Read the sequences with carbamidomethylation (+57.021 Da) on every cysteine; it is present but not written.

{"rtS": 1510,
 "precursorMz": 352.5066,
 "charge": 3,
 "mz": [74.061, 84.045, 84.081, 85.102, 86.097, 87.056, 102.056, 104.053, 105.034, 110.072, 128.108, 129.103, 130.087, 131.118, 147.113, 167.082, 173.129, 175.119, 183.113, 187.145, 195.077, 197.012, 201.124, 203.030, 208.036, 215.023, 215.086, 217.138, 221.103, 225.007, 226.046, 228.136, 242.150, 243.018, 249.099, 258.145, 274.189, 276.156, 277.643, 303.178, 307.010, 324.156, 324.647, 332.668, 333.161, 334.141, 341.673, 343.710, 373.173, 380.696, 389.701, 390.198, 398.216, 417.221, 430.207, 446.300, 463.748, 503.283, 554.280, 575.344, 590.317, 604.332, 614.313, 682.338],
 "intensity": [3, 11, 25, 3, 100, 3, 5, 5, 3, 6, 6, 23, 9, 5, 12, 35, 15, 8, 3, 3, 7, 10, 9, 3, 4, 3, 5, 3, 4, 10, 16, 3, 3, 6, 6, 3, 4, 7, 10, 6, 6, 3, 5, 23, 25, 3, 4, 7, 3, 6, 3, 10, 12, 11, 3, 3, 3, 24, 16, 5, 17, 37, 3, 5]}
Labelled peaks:
y1 +R: 175.12
y2 +Q: 303.18
y3 +N: 417.22
y4 +H: 554.28
y4^2+: 277.64
y5 +Q: 682.34
y5^2+: 341.67
y6^2+ +I: 398.22
y5-NH3^2+: 333.16
y6-NH3^2+: 389.70
a1: 102.06
immonium E-H2O: 84.05
immonium L/I: 86.10
immonium N: 87.06
immonium M: 104.05
immonium H: 110.07
Candidate sequences:
#1 EMIQHNQR, very high
PTMs: none | Error: +0.1 ppm | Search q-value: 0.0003

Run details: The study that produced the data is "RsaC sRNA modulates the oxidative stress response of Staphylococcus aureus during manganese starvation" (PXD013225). organism=Staphylococcus aureus. The protease used was trypsin.